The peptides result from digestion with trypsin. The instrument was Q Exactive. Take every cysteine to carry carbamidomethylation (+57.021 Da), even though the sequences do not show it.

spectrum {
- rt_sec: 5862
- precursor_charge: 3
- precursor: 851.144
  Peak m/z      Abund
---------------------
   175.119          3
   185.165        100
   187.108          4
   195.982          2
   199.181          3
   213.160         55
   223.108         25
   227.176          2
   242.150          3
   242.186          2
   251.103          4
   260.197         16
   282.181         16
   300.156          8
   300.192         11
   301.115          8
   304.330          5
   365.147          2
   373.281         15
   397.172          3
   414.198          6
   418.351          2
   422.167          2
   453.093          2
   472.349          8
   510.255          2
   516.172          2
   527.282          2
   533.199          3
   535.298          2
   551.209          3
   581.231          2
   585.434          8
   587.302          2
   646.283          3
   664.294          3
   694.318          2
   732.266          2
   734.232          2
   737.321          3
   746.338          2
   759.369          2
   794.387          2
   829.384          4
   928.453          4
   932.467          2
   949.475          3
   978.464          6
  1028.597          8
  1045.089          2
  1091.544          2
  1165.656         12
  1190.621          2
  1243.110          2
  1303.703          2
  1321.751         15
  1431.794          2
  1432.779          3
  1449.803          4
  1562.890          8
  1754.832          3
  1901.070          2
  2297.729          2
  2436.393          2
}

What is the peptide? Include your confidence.
  IVSYNGELLLQGVHDNVDIVLLK (99%)

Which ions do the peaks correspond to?
- y2, 260.197
- y3, 373.281
- y4, 472.349
- y5, 585.434
- y9, 1028.597
- y10, 1165.656
- y12, 1321.751
- y13, 1449.803
- y14, 1562.890
- y19++, 1045.089
- b2, 213.160
- b3, 300.192
- y2-H2O, 242.186
- y13-H2O, 1431.794
- y13-NH3, 1432.779
- y17-NH3, 1901.070
- b3-H2O, 282.181
- b7-NH3, 746.338
- a2, 185.165
- internal-VS, 187.108
- internal-LL-CO, 199.181
- internal-SY-CO, 223.108
- internal-LL, 227.176
- internal-LQ, 242.150
- internal-SY, 251.103
- internal-GEL, 300.156
- internal-NGE, 301.115
- internal-SYN, 365.147
- internal-NGEL, 414.198
- internal-SYNG, 422.167

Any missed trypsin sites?
No.

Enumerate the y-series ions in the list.
y2, y3, y4, y5, y9, y10, y12, y13, y14 and y19.

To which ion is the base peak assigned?
The ion observed at m/z 185.165 is a2. It represents the first 2 residues (IV), charge 1+, minus CO.